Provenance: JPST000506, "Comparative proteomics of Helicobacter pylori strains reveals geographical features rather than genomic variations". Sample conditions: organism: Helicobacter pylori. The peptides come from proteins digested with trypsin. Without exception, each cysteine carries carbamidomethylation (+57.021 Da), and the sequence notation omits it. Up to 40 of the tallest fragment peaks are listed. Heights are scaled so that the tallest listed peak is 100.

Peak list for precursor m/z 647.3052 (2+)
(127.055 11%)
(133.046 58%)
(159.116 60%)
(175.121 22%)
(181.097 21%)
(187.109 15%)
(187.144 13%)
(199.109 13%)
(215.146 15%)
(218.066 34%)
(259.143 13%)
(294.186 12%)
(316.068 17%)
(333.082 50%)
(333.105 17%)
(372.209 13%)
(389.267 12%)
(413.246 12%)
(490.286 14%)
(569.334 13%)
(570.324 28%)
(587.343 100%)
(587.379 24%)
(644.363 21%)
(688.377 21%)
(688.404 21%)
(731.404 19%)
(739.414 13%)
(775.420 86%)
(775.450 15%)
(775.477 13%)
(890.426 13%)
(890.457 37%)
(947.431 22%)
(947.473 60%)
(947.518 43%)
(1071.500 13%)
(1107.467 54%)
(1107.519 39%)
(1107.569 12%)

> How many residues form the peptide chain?
Peptide length = 12 residues.

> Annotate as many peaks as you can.
175.12  y1 +R
587.34  y5
688.40  y6 +T
775.42  y7 +S
890.46  y8 +D
947.47  y9 +G
1107.52  y10 +C
187.11  b2 +SV
259.14  y2-17
569.33  y5-18
570.32  y5-17

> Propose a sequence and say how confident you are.
1) SVCGDSTPTLTR, 0.99

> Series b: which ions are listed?
b2.

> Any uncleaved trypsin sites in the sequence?
Missed cleavages: none.

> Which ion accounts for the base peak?
Assignment for m/z 587.343: y5, i.e. the last 5 residues (PTLTR), charge 1+.